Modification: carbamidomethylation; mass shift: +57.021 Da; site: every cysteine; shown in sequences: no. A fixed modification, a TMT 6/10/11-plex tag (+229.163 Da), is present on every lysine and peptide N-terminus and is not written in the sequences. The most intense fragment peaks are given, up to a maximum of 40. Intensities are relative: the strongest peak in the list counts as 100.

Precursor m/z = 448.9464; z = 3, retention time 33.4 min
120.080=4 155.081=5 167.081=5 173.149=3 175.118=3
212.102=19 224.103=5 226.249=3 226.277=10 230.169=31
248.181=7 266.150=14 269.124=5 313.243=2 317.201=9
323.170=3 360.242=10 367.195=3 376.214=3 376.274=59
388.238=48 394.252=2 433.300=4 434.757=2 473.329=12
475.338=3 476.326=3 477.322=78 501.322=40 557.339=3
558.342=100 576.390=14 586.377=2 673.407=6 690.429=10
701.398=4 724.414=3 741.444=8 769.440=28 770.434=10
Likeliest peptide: SALGPNVTK - near certain
Molecular formula: C54[13C]8H107N13[15N]2O17; Monoisotopic mass: 1343.8178 Da; Precursor mass error: -0.4 ppm; Backbone bonds with an ion: 8 of 8; Taxon: Homo sapiens; Precursor neutral mass: 1343.817 Da
Assignments: 155.081 = internal GP; 212.102 = internal PN; 230.169 = tag ion; 269.124 = internal GPN; 317.201 = b1; 360.242 = a2; 376.274 = y1; 388.238 = b2; 473.329 = a3; 477.322 = y2; 501.322 = b3; 558.342 = b4; 576.390 = y3; 673.407 = y4-NH3; 690.429 = y4; 741.444 = a6; 769.440 = b6

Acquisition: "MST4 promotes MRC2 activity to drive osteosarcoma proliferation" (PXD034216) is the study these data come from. Taxon: Homo sapiens. Sample details: strain: SaOS-2; material: osteosarcoma cells; tmt mix: MST4 overexpression and empty vector control, three replicates each. For digestion, trypsin was used. Which instrument and fragmentation? Orbitrap Fusion and HCD.